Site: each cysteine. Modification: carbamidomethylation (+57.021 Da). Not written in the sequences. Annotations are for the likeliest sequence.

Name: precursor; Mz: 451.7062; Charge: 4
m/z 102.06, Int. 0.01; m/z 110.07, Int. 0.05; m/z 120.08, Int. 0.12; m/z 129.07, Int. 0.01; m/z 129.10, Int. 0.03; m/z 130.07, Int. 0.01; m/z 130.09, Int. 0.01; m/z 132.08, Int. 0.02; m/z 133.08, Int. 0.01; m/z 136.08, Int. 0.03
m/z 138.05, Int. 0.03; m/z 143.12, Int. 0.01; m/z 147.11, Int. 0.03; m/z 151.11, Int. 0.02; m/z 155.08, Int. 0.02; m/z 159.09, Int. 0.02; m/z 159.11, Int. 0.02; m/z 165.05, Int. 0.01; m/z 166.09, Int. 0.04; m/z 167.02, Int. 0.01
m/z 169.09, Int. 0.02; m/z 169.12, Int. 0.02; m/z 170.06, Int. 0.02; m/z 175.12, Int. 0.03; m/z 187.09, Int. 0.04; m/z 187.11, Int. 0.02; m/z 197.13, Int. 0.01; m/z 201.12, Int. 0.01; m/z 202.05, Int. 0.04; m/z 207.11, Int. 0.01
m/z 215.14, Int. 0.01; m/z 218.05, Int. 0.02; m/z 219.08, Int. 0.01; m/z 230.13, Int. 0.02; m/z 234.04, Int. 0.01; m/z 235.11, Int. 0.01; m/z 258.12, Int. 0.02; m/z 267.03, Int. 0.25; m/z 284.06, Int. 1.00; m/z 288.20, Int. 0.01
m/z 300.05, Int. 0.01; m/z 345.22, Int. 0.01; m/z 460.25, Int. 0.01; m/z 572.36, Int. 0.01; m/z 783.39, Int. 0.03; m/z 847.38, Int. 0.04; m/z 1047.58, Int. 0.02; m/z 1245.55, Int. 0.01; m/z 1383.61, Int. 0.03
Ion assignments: Imm-F = 120.08; Imm-H = 110.07; y7 = 847.38; y1 = 175.12; y12-CH4SO = 1383.61; y7-CH4SO = 783.39; Imm-Y = 136.08; a2 = 230.13; b2 = 258.12; Imm-W = 159.09; y10 = 1245.55
Putative IDs: {"AWVSDFNHPHYM(ox)AGR": "90%"}
Formula: C81H110N24O22S
Order not fixed by the main ion series: A1-W2, V3-D5, F6-H8, P9-G14

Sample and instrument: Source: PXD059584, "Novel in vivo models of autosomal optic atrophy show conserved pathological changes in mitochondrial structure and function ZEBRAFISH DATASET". Source organism: Danio rerio. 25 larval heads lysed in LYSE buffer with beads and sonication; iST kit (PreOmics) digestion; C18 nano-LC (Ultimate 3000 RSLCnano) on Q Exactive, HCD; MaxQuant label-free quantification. The sample: material: larval heads. Proteolytic enzyme: trypsin. Source instrument: Q Exactive. Where isotope peaks gave a fragment's charge, it was converted to its singly charged m/z.